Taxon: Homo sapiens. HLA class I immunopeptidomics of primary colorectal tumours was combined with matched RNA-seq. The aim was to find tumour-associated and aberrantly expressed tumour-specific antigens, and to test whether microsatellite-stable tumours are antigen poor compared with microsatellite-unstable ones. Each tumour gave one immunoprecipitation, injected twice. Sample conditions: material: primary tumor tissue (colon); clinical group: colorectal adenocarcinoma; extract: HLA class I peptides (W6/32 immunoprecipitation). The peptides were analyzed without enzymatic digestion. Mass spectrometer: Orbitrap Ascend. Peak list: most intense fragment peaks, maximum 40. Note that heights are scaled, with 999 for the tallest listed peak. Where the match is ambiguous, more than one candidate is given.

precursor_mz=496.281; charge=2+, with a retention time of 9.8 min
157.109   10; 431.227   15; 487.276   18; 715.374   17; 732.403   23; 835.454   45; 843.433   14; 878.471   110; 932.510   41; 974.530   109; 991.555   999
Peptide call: RPANHRQL - 90%
Monoisotopic mass: 990.5471 Da; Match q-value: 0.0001; From protein: 26S proteasome non-ATPase regulatory subunit 13 (PSMD13, Q9UNM6); Taxon: Homo sapiens; Stretches of unproven order: P2-R6, Q7-L8
Peak annotations:
y7 835.454
b6 732.403
b6-NH3 715.374
b7-NH3 843.433
p-H2O^2 487.276
p 991.555